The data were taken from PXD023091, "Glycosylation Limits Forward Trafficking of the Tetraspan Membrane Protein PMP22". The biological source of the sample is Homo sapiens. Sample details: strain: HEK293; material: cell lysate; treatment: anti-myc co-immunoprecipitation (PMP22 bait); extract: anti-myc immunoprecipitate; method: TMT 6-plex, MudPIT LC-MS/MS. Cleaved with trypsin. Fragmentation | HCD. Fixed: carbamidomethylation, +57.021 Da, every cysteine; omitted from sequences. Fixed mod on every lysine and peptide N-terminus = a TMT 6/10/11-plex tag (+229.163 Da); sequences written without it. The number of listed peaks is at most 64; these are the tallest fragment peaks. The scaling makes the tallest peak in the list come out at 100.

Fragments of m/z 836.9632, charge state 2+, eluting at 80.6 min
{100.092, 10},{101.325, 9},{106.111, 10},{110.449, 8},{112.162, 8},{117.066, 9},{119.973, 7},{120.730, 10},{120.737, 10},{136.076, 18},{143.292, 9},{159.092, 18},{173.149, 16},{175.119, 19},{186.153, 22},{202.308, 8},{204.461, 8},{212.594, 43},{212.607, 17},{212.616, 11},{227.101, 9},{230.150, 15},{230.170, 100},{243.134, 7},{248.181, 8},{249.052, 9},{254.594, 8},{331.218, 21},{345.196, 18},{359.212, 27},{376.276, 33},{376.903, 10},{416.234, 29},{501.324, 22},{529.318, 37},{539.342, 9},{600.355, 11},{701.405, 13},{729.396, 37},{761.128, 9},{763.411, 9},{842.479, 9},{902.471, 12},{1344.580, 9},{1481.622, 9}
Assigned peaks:
136.076 → Imm-Y
230.170 → tag ion
331.218 → a1
359.212 → b1
376.276 → y1
416.234 → b2
501.324 → a3
529.318 → b3
539.342 → y2
600.355 → b4
701.405 → a5
729.396 → b5
842.479 → b6
What it could be:
1. EGLAELYEYK - 0.99
Chemical formula: C72[13C]8H123N13[15N]2O23 | Calculated mass: 1671.9125 Da | Explained intensity: 49% | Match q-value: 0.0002 | Protein: Cytoskeleton-associated protein 5 (CKAP5, Q14008) | Residues: 1848-1857 | Species: Homo sapiens | Observed mass: 1671.912 Da